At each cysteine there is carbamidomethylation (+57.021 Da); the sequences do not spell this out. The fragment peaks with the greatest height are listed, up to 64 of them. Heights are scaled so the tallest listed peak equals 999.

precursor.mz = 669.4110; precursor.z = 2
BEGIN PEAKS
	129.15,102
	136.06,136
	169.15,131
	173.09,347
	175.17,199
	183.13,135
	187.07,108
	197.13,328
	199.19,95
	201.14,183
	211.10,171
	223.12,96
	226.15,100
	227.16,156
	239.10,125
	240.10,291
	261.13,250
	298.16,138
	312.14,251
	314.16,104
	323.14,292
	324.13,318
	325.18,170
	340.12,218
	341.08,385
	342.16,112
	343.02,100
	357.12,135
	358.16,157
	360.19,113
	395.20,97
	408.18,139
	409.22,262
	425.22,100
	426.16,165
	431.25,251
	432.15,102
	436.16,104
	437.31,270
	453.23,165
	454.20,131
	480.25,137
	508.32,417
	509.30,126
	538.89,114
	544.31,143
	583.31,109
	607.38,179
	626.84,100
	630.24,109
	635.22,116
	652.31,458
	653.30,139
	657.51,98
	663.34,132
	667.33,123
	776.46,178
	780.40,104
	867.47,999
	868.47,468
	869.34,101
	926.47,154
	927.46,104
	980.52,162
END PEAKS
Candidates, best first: {"QQTIPILLAVNK": 0.99}
Modifications: none | Chemical formula: C61H108N16O17 | Theoretical neutral mass: 1336.8078 Da | Mass error: -0.3 ppm | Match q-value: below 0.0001 | Protein: GTPase Der (der, Q119L7) | Position in protein: 110-121 | Protein's organism: Trichodesmium erythraeum | Order not fixed by the main ion series: Q1-T3, P5-I6, N11-K12
Peak identities:
BEGIN PEAKS
	129.15,102 [y1-H2O]
	136.06,136 [n/a]
	169.15,131 [n/a]
	173.09,347 [n/a]
	175.17,199 [n/a]
	183.13,135 [n/a]
	187.07,108 [n/a]
	197.13,328 [n/a]
	199.19,95 [n/a]
	201.14,183 [n/a]
	211.10,171 [n/a]
	223.12,96 [n/a]
	226.15,100 [n/a]
	227.16,156 [n/a]
	239.10,125 [b2-H2O]
	240.10,291 [b2-NH3]
	261.13,250 [y2]
	298.16,138 [n/a]
	312.14,251 [n/a]
	314.16,104 [n/a]
	323.14,292 [n/a]
	324.13,318 [n/a]
	325.18,170 [n/a]
	340.12,218 [b3-H2O]
	341.08,385 [b3-NH3]
	342.16,112 [n/a]
	343.02,100 [n/a]
	357.12,135 [n/a]
	358.16,157 [b3]
	360.19,113 [y3]
	395.20,97 [n/a]
	408.18,139 [n/a]
	409.22,262 [n/a]
	425.22,100 [n/a]
	426.16,165 [n/a]
	431.25,251 [y4]
	432.15,102 [y4+i]
	436.16,104 [n/a]
	437.31,270 [n/a]
	453.23,165 [b4-H2O]
	454.20,131 [n/a]
	480.25,137 [n/a]
	508.32,417 [n/a]
	509.30,126 [n/a]
	538.89,114 [n/a]
	544.31,143 [y5]
	583.31,109 [n/a]
	607.38,179 [n/a]
	626.84,100 [n/a]
	630.24,109 [n/a]
	635.22,116 [n/a]
	652.31,458 [n/a]
	653.30,139 [n/a]
	657.51,98 [y6]
	663.34,132 [b6-H2O]
	667.33,123 [n/a]
	776.46,178 [b7-H2O]
	780.40,104 [n/a]
	867.47,999 [y8]
	868.47,468 [y8+i]
	869.34,101 [n/a]
	926.47,154 [n/a]
	927.46,104 [n/a]
	980.52,162 [y9]
END PEAKS

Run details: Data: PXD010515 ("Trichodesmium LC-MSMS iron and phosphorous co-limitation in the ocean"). Source species: Trichodesmium erythraeum IMS101. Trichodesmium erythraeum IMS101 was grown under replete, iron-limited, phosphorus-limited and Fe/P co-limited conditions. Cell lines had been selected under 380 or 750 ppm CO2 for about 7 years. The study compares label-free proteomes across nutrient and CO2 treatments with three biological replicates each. Recorded for this sample: strain: IMS101. Proteins were cut into peptides with trypsin. Tandem mass spectra were obtained on Orbitrap Fusion. Fragments were measured at unit resolution, so match them within 0.5 m/z.